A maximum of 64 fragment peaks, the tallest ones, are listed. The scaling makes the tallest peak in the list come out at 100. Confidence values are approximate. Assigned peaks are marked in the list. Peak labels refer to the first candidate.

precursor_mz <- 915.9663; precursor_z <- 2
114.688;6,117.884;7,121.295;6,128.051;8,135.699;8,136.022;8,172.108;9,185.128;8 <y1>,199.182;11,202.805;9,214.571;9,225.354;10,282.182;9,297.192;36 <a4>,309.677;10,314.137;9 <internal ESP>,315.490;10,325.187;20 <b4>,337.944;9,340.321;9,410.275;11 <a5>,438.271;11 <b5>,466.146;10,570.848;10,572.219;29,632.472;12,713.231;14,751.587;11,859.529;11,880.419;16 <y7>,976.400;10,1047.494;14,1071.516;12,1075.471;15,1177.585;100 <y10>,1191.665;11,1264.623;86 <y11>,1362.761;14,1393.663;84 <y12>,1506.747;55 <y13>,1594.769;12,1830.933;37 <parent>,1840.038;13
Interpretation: GPGLLESPSIFNFTADR(+10.01), 90%
Molecular formula: C76[13C]6H125N17[15N]4O26 | Calculated mass: 1829.9187 Da | Explained intensity: 59% | Bond coverage: 6 of 16 | Source protein: La-related protein 4B (LARP4B, Q92615) | Protein's organism: Homo sapiens | Residues whose order the peaks leave open: G1-L4, P8-I10, F11-D16

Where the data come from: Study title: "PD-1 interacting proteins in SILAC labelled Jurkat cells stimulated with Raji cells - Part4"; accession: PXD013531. This one is from Homo sapiens. The sample: strain: Jurkat T cells with heavy-labelled Raji B cells; material: PD-1-OST affinity-purified complexes from cell lysate; extract: Strep-Tactin affinity purification. Proteins were digested with trypsin. Measurements were performed with Orbitrap Fusion Lumos as the instrument. The software merged each recognised isotope cluster into one peak at charge 1.